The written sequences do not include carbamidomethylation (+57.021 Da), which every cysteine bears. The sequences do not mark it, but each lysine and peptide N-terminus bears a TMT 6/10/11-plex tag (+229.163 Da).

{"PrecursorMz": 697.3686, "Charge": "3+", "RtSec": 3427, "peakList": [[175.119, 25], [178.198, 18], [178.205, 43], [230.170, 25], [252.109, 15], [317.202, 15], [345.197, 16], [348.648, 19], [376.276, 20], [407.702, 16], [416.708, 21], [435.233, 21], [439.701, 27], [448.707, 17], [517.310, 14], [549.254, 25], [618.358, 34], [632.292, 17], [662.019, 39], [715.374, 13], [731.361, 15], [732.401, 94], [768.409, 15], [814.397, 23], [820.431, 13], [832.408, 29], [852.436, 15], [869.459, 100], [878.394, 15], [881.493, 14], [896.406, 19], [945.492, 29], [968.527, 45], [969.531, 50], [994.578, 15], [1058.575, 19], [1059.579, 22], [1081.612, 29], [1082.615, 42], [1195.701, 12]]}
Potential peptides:
#1 DM[+15.9949]GM[+15.9949]VTILVHNTASALR	99%
Explained intensity: 69% | Backbone bonds with an ion: 10 of 16 | Protein's organism: Mus musculus | Stretches of unproven order: M2-G3, M4-T6, A13-L16
Annotation: y1 175.119, cleaved tag 230.170, internal HN 252.109, a1 317.202, b1 345.197, y8^2+ 435.233, y5 517.310, b3 549.254, y6 618.358, b4-CH4SO 632.292, y7-NH3 715.374, b5-CH4SO 731.361, y7 732.401, b13-NH3^2+ 814.397, b6-CH4SO 832.408, y8-NH3 852.436, y8 869.459, b6-H2O 878.394, b6 896.406, b7-CH4SO 945.492, y9 968.527, y9 isotope 969.531, b8-CH4SO 1058.575, b8-CH4SO isotope 1059.579, y10 1081.612

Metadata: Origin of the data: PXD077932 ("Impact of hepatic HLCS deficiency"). The sample is from Mus musculus. The peptides result from digestion with trypsin. The fragmentation method was HCD, and the measurements were made on Orbitrap Fusion Lumos.